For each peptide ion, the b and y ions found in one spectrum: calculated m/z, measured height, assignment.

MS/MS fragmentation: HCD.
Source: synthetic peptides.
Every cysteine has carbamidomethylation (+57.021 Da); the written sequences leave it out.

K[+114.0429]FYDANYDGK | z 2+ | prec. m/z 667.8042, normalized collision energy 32
147.113(6) y1
204.134(39) y2
319.161(22) y3
390.214(14) b2
482.225(19) y4
553.277(16) b3
596.267(16) y5
667.305(32) y6
668.304(24) b4
739.341(4) b5
782.332(36) y7
853.384(6) b6
945.395(100) y8
1092.463(45) y9
1131.474(4) b8

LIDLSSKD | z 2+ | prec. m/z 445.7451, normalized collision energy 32
227.175(23) b2
262.140(40) y2
342.202(20) b3
349.172(33) y3
436.204(46) y4
549.288(26) y5
664.315(100) y6
777.399(28) y7

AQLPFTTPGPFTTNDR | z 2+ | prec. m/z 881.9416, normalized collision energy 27
175.119(4) y1
200.103(57) b2
313.187(17) b3
502.743(5) y9^2+
505.237(3) y4
553.267(3) y10^2+
557.308(2) b5
606.284(2) y5
658.356(3) b6
725.852(75) y13^2+
759.404(11) b7
782.394(27) y14^2+
850.405(6) y7
907.427(5) y8
1004.480(100) y9
1105.527(22) y10
1206.575(18) y11
1353.643(7) y12
1450.696(53) y13
1563.780(4) y14